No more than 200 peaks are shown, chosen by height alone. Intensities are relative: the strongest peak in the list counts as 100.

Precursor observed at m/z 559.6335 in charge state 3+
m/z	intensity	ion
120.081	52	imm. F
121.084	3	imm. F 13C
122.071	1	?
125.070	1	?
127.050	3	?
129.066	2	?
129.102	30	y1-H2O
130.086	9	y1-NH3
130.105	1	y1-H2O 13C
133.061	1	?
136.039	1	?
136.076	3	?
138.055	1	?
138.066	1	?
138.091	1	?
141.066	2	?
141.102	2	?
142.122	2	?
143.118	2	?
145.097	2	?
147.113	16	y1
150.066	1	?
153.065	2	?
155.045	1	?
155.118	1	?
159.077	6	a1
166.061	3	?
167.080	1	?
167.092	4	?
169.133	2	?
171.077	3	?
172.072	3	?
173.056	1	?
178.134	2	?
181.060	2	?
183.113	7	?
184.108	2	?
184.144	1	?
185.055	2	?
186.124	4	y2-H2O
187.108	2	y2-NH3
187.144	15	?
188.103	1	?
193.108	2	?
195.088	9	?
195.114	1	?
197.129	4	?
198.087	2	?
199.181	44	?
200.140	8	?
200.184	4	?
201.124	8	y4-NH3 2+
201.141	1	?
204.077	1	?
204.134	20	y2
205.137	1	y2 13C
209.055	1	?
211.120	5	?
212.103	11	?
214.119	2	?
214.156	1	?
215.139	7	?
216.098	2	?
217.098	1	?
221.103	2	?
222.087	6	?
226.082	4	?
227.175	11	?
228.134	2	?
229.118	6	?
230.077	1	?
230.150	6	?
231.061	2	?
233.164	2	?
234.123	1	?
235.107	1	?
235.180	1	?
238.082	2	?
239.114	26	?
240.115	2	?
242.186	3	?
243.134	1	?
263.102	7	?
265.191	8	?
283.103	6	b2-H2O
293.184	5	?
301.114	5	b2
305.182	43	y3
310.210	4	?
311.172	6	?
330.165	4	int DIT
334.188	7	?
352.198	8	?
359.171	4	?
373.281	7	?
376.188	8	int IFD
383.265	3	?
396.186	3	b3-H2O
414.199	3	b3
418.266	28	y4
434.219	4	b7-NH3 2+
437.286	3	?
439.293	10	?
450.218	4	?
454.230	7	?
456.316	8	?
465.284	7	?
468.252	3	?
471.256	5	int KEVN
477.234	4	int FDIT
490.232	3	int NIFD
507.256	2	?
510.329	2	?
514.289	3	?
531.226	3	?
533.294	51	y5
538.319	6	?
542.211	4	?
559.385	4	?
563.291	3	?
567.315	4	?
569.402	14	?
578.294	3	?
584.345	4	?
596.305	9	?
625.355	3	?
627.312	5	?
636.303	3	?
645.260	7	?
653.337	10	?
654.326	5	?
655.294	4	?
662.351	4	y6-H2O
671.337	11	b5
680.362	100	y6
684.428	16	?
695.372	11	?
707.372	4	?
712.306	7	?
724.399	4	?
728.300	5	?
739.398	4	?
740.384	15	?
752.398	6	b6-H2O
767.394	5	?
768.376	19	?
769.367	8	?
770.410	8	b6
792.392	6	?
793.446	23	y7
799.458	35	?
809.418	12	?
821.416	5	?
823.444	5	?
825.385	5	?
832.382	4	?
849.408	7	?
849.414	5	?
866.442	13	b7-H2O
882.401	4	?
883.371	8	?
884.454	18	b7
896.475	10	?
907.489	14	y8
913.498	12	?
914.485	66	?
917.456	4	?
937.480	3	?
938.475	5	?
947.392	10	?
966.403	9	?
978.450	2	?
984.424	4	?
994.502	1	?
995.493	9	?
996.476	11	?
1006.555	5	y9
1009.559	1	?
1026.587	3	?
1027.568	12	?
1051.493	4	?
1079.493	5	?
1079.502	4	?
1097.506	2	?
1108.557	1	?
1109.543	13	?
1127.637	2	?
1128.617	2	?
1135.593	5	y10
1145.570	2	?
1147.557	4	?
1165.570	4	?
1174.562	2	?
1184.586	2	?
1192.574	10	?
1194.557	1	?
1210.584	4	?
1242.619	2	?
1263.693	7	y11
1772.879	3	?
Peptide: E[+57.0215]NIKEVNIFDITGK
Assignment confidence: uncertain, 55%
Also possible: [+57.0215]-ENIKEVNIFDITGK - outside chance, 15%
The peaks do not settle the modification site.
Observed mass: 1675.879 Da

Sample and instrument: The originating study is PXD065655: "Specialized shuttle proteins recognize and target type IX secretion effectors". The sample analysed here came from Flavobacterium johnsoniae. Sample conditions: strain: CJ1827 (streptomycin-resistant derivative of ATCC 17061); material: cell lysate; medium: Casitone Yeast Extract (CYE); extract: anti-GFP co-immunoprecipitation after DSSO cross-linking. The digestion used trypsin. The instrument was Q Exactive Plus. Fragments with a clear isotope pattern were recalculated as singly charged ions.